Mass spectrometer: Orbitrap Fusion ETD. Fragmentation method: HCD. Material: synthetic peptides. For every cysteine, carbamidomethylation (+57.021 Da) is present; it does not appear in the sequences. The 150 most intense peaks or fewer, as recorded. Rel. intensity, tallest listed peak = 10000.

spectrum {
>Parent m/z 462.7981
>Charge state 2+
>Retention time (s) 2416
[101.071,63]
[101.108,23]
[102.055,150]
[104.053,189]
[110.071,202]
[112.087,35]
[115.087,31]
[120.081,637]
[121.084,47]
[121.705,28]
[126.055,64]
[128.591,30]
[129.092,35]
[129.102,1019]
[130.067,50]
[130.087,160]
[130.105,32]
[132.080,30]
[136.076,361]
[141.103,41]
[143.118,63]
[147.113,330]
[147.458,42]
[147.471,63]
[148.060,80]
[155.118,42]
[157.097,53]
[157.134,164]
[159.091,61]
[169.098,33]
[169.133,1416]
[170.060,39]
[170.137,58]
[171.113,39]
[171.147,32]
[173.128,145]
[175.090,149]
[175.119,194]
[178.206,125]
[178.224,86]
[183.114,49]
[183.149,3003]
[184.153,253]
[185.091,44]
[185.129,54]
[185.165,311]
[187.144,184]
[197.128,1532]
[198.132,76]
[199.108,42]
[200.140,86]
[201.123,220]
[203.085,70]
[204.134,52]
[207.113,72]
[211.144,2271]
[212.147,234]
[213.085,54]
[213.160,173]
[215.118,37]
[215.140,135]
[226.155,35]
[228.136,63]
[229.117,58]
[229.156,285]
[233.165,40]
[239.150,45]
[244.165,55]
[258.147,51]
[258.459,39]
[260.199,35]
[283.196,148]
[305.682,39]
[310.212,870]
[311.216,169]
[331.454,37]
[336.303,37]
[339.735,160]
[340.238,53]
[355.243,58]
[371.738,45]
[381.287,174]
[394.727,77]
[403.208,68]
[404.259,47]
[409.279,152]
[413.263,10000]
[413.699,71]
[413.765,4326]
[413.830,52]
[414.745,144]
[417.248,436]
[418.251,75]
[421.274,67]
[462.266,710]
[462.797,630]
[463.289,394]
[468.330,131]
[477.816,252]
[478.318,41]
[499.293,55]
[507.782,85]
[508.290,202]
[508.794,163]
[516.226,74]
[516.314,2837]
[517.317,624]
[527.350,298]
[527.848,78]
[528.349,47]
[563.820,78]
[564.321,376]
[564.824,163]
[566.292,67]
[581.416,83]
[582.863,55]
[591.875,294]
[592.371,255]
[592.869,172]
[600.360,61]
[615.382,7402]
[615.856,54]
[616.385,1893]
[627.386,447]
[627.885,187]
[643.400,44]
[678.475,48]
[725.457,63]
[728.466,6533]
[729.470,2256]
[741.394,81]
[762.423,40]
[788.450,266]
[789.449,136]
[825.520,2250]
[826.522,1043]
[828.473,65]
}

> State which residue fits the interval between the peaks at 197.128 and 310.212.
The gap comes to 113.084. The residue that fits is leucine or isoleucine (L/I), residue mass 113.084.

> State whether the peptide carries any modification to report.
No, nothing to report.

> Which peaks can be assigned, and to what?
148.06 → y1 +E
417.25 → y3 +RL
516.31 → y4 +V
615.38 → y5 +V
728.47 → y6 +L
825.52 → y7 +P
413.26 → y7++
197.13 → b2 +VP
310.21 → b3 +L
409.28 → b4 +V
404.26 → y7-H2O++
169.13 → a2
381.29 → a4
462.80 → precursor++
183.15 → internal PL-CO
185.17 → internal LV-CO
211.14 → internal PL
213.16 → internal LV
355.24 → internal VVR
468.33 → internal LVVR
678.48 → internal PLVVRL
102.06 → imm(E)
112.09 → imm(R-NH3)
170.14 → a2 M+1
184.15 → internal PL-CO M+1
198.13 → b2 M+1
212.15 → internal PL M+1
311.22 → b3 M+1
413.77 → y7++ M+1
418.25 → y3 M+1
517.32 → y4 M+1
616.39 → y5 M+1
729.47 → y6 M+1
826.52 → y7 M+1

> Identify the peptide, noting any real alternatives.
VPLVVRLE
Certainty: confident

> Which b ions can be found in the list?
b2, b3 and b4.

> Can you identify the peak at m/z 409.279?
The ion at m/z 409.279 is b4, corresponding to the first 4 residues (VPLV), charge 1+.

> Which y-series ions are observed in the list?
y1, y3, y4, y5, y6 and y7.

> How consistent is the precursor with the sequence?
Theoretical m/z 462.7975; mass error +1.3 ppm.